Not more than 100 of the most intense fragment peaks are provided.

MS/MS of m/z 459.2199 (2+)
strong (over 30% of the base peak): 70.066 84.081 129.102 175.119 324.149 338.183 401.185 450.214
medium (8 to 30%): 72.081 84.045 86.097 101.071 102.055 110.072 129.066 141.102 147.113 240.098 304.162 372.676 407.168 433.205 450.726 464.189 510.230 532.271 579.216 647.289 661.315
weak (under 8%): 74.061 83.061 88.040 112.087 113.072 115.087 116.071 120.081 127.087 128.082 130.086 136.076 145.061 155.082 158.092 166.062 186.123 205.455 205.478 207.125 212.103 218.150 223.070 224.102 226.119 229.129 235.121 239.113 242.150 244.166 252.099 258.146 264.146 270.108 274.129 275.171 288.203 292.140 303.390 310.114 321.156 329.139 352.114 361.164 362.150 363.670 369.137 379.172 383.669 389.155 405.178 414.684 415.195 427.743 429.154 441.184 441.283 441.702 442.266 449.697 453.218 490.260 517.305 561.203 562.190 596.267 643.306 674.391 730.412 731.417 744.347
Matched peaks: y1 at 175.12; precursor-H2O++ at 450.21; y2 at 304.16; y5 at 661.32; y3 at 433.21; imm(E-H2O) at 84.05; b2-NH3 at 240.10; y4 at 532.27; a1 at 101.07; imm(V) at 72.08; imm(E) at 102.06; y1-NH3 at 158.09; imm(R-NH3) at 112.09; b3-NH3 at 369.14; a2 at 229.13; b2-H2O at 239.11; y3-H2O at 415.20; y5-H2O at 643.31; b5-H2O at 596.27
Putative peptide: QQEVEER
Estimated confidence: 99%
PTMs: none; Chemical formula: C36H60N12O16; Error: +0.2 ppm; Matched intensity: 25%; Bond coverage: 5 of 6; Protein match: Probable ATP-dependent RNA helicase DDX23 (DDX23, Q9BUQ8); Protein positions: 178-184; Precursor neutral mass: 916.425 Da

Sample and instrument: organism=Homo sapiens. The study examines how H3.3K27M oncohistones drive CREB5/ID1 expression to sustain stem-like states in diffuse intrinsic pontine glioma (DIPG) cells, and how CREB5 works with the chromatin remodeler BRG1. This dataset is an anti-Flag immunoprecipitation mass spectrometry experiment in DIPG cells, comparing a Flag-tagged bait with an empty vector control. Conditions of this sample: material: cells; extract: anti-Flag immunoprecipitation. Peptides were produced with trypsin as the protease. The measurements used Q Exactive HF as the mass spectrometer and HCD for fragmentation.